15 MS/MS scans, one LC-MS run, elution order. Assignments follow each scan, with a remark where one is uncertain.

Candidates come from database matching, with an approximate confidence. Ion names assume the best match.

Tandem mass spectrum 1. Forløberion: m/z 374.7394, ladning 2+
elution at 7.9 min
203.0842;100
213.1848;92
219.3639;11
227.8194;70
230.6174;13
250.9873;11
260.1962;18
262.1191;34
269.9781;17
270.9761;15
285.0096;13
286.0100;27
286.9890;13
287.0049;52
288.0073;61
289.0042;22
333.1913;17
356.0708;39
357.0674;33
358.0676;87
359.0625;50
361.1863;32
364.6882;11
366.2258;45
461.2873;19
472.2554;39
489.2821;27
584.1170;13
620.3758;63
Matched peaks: -
Matches: no confident match

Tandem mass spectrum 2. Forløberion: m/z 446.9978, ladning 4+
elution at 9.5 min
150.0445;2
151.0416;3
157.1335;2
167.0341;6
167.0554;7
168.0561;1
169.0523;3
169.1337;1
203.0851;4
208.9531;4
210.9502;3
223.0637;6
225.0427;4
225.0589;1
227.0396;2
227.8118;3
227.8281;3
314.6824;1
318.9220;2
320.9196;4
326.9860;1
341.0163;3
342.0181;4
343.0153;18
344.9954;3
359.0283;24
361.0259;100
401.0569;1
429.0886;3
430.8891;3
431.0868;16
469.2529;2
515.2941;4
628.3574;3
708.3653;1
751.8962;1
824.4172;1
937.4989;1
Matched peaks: -
Matches: no peptide assigned

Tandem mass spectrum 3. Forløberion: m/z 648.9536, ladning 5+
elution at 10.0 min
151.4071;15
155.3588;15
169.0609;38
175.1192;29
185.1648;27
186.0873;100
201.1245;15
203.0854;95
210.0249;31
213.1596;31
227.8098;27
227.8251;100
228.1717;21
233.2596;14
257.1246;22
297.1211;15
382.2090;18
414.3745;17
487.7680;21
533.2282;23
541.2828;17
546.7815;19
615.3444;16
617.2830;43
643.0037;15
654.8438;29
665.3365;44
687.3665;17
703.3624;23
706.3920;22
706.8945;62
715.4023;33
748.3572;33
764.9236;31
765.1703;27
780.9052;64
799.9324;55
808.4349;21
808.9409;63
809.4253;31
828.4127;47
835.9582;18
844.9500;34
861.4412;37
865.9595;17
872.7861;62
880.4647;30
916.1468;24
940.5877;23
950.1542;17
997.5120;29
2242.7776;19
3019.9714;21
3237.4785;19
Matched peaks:
ion	m/z
y(1) +R	175.1192
y(5)	533.2282
y(7) +SK	748.3572
y(8) +L	861.4412
y(9)^2+ +I	487.7680
y(17)^3+	643.0037
y(24)^3+	872.7861
b(2) +GQ	186.0873
b(2)-NH3	169.0609
Matches:
  GQVIVKPGSITPHTKFEGQVYILSKDEGGR (prob. 0.90)

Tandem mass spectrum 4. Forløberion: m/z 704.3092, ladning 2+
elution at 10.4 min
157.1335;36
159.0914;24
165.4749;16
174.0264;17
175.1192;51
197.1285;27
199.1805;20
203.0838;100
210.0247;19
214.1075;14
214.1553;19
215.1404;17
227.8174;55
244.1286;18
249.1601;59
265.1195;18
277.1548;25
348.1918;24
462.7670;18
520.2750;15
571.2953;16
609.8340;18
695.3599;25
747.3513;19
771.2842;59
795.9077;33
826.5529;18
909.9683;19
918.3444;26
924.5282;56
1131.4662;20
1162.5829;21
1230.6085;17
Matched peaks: -
Matches: not identified

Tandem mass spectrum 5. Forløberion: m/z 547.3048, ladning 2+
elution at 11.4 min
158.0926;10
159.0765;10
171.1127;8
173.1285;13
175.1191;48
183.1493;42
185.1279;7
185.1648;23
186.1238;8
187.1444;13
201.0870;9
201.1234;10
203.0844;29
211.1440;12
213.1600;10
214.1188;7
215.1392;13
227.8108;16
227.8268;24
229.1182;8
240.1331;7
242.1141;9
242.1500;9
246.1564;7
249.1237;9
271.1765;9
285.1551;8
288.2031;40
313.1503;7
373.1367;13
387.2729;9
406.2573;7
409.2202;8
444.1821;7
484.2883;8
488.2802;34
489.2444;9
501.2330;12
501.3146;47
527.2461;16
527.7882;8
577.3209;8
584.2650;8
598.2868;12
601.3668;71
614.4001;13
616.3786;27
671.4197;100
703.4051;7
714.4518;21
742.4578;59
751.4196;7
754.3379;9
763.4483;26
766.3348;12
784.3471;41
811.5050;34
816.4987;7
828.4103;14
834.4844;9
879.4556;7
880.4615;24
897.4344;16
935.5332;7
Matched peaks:
ion	m/z
y(1) +R	175.1191
y(6)	616.3786
y(7) +F	763.4483
y(8) +A	834.4844
y(9) +T	935.5332
b(2) +SA	159.0765
y(1)-NH3	158.0926
y(5)-H2O^2+	271.1765
b(3)-H2O	242.1141
b(4)-H2O	313.1503
Matches:
  SATAFGALLSR (prob. 0.80)
  none of these (prob. 0.20)
Probably mixed in: EKAEELGAPILAEIR (3+), giving y(2) 288.2031, y(4) 488.2802, y(5) 601.3668, y(6) 714.4518, y(7) 811.5050, b(8) 828.4103

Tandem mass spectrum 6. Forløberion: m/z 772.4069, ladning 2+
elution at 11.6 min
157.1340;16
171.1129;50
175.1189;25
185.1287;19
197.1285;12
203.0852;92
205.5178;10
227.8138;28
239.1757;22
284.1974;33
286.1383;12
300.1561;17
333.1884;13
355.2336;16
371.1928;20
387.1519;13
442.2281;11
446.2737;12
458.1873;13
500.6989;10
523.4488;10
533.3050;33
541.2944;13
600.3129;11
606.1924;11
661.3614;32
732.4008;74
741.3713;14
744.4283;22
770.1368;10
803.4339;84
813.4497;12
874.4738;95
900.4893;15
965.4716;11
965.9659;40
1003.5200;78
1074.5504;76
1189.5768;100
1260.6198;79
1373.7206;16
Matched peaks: -
Matches: unknown

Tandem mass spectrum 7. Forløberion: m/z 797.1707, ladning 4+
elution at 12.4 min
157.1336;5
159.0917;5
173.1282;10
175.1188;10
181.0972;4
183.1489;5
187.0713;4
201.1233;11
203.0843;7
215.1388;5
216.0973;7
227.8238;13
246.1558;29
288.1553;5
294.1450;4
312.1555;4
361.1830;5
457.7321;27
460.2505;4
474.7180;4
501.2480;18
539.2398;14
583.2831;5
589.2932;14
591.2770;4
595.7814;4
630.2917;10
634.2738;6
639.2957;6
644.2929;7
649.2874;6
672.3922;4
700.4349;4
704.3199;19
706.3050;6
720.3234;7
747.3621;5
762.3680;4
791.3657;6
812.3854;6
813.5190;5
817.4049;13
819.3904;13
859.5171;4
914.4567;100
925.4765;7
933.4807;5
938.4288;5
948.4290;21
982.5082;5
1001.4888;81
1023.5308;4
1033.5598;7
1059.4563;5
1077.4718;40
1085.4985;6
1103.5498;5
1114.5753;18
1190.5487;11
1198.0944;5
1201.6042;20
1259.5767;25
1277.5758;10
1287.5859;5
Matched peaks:
ion	m/z
y(1) +R	175.1188
y(7)	859.5171
y(17)^2+	982.5082
b(9)	812.3854
b(10) +L	925.4765
y(18)-NH3^2+	1023.5308
imm. W	159.0917
Matches:
  IHASSGTTGLPTVVGYTQNDLDVWSGLIKR (prob. 0.45)
  none of these (prob. 0.55)

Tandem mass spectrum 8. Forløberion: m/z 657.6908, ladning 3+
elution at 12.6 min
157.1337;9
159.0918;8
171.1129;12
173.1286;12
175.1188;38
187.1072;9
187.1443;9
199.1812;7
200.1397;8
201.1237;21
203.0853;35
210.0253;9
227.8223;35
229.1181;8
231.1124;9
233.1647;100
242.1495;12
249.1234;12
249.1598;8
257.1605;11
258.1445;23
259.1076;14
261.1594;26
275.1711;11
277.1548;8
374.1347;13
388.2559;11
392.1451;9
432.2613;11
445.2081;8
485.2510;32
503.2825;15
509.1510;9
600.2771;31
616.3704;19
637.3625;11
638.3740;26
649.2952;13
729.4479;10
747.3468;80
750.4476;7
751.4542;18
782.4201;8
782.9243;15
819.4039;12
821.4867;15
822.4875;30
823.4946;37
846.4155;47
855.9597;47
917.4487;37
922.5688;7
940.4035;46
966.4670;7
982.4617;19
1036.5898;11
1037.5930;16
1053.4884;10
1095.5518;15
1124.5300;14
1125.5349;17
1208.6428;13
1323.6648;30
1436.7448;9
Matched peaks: -
Matches: none found

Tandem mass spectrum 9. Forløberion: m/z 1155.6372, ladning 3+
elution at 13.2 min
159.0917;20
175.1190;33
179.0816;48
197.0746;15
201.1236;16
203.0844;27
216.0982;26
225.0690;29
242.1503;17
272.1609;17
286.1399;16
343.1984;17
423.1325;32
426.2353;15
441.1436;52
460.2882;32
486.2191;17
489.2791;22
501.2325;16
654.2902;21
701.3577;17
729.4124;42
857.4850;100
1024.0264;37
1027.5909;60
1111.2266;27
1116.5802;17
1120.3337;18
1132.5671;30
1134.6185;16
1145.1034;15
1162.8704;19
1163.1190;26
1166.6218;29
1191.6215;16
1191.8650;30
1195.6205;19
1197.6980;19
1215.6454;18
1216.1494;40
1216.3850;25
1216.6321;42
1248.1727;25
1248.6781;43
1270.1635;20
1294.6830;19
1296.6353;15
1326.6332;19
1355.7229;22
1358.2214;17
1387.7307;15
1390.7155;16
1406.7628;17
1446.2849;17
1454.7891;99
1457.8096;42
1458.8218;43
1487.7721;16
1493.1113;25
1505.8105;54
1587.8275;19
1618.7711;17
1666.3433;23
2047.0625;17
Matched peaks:
ion	m/z
y(1) +R	175.1190
y(5)	489.2791
y(7) +PD	701.3577
y(23)^2+	1134.6185
y(26)^2+ +GAV	1248.1727
y(28)^2+ +SQ	1355.7229
y(30)^2+ +PT	1454.7891
b(4)	343.1984
y(30)-NH3^2+	1446.2849
y(26)^2+ isotope	1248.6781
Matches:
  AITGLTPTSQGAVYASARPNLLGVGAALIPDLSGGR (prob. 0.60)
  none of these (prob. 0.40)

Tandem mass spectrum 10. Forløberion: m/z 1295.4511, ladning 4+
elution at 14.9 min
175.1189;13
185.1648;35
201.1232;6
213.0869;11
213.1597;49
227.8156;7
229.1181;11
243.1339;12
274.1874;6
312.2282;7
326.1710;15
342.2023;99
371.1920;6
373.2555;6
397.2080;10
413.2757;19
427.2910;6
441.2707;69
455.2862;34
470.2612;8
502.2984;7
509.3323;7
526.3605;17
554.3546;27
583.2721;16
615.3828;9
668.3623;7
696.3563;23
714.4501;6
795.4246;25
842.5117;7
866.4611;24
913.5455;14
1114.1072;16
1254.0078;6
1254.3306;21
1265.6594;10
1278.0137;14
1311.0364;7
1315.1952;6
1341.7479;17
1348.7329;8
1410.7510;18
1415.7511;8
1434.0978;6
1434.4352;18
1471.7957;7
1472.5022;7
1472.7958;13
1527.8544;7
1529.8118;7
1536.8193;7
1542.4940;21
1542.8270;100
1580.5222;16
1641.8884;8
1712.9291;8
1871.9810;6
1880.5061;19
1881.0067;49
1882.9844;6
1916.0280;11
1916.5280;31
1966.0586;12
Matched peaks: -
Matches: unidentified

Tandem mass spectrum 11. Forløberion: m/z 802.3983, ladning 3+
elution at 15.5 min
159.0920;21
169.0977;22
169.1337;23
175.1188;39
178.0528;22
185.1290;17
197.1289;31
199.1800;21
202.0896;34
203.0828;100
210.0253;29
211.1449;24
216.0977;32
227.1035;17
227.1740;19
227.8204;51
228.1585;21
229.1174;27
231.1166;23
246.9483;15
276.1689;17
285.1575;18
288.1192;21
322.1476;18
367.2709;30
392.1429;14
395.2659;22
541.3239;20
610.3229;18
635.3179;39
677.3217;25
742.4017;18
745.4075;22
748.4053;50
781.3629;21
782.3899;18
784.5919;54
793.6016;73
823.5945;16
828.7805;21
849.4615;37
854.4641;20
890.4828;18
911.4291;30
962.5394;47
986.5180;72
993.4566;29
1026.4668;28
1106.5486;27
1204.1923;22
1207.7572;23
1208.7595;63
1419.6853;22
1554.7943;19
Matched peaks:
ion	m/z
y(1) +R	175.1188
y(6)	782.3899
y(7) +E	911.4291
y(8) +D	1026.4668
y(11) +VFF	1419.6853
b(10)	986.5180
Matches:
  EKASAGFPVVVFFDEMESLFR (prob. 0.65)
  none of these (prob. 0.35)
Probably mixed in: LTGEIPSGVTATDVVLTITDMLR (3+), giving y(5) 635.3179, y(6) 748.4053, b(9) 854.4641, y(8) 962.5394

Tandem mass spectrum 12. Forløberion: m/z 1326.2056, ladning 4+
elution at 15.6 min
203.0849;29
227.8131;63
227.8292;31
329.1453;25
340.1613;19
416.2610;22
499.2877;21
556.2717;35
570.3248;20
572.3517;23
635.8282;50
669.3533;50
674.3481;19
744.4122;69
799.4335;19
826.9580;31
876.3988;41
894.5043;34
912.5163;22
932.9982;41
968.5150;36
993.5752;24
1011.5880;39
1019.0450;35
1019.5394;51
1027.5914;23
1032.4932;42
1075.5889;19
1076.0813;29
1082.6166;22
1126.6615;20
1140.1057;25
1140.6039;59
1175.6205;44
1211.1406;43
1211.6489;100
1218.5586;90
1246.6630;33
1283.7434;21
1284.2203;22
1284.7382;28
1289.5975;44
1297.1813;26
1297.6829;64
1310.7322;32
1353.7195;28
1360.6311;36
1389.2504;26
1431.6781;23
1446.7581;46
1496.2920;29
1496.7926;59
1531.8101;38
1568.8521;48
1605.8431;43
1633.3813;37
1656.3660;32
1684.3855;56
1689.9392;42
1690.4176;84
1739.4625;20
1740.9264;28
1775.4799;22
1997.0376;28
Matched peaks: -
Matches: unassigned

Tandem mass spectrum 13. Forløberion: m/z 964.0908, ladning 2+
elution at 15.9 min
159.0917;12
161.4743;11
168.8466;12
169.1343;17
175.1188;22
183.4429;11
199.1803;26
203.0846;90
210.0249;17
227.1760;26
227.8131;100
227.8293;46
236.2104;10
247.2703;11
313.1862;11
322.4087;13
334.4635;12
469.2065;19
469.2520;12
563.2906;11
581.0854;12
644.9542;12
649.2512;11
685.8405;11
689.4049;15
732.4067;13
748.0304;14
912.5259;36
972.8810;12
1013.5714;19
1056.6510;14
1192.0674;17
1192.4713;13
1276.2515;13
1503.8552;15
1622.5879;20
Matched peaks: -
Matches: unknown

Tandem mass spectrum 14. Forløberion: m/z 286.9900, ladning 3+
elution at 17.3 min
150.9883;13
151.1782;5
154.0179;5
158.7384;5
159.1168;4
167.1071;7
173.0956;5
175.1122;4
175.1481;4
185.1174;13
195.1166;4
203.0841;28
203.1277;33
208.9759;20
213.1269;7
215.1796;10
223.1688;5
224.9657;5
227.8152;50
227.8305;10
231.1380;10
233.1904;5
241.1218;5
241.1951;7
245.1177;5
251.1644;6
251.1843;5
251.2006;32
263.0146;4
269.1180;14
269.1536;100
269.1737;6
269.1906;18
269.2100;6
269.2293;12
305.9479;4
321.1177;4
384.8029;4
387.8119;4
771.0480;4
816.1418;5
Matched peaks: -
Matches: no peptide assigned

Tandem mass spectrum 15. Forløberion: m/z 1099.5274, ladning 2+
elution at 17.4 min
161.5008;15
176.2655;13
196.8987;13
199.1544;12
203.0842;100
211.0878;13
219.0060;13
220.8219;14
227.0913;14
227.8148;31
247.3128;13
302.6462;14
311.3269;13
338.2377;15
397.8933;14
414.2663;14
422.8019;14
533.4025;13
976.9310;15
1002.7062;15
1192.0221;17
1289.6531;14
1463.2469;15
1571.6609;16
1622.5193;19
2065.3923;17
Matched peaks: -
Matches: unknown

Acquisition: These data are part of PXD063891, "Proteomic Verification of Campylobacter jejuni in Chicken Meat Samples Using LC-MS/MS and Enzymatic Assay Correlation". The sample: material: bacterial colonies isolated from retail chicken meat; medium: selective agar, microaerobic, 37 °C; extract: whole-cell lysate, in-gel trypsin digest. Digestion: trypsin. Instrument used: Orbitrap Exploris 240.